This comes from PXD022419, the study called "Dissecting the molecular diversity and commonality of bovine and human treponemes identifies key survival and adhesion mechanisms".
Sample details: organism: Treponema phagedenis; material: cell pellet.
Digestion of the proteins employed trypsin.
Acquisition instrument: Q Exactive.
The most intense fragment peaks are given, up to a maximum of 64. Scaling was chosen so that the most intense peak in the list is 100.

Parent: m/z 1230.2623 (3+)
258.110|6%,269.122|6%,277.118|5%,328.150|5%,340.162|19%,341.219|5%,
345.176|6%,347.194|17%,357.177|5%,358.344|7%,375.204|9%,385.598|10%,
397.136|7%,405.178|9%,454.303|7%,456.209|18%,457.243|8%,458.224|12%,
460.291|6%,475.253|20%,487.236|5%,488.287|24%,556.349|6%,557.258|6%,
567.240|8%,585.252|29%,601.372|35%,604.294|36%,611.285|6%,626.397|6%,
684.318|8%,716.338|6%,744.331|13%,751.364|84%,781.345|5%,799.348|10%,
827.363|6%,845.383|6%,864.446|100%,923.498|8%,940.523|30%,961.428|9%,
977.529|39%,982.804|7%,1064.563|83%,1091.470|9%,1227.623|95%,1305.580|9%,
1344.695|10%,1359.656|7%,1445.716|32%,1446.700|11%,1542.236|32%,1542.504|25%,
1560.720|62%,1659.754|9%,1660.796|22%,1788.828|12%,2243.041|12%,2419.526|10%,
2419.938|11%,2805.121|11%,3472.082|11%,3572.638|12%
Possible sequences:
- ILLNFPQNPSGYTPTEQEVDSMYSILFEQAEK, probability 90%
Modified residues: none
Theoretical neutral mass: 3687.7654 Da
Share of listed intensity explained: 69%
Backbone bonds with an ion: 14 of 31
Order not fixed by the main ion series: I1-N4, P6-N8, P9-Y12, T13-Q17, E18-V19, D20-M22, A30-K32
Interpreted peaks: {"y3": 347.19, "y4": 475.25, "y5": 604.29, "y6": 751.36, "y7": 864.45, "y8": 977.53, "y9": 1064.56, "y10": 1227.62, "y13": 1560.72, "y15": 1788.83, "b4": 454.30, "b5": 601.37, "b8": 940.52, "b12": 1344.70, "y4-H2O": 457.24, "y4-NH3": 458.22, "b8-NH3": 923.50, "internal-EQ": 258.11, "internal-FE": 277.12, "internal-PTE": 328.15, "internal-PQN": 340.16, "internal-LLN": 341.22, "internal-QEV": 357.18, "internal-LNF": 375.20, "internal-FEQ": 405.18, "internal-PTEQ": 456.21, "internal-LLNF": 488.29, "internal-PTEQE": 585.25, "internal-PTEQEV": 684.32}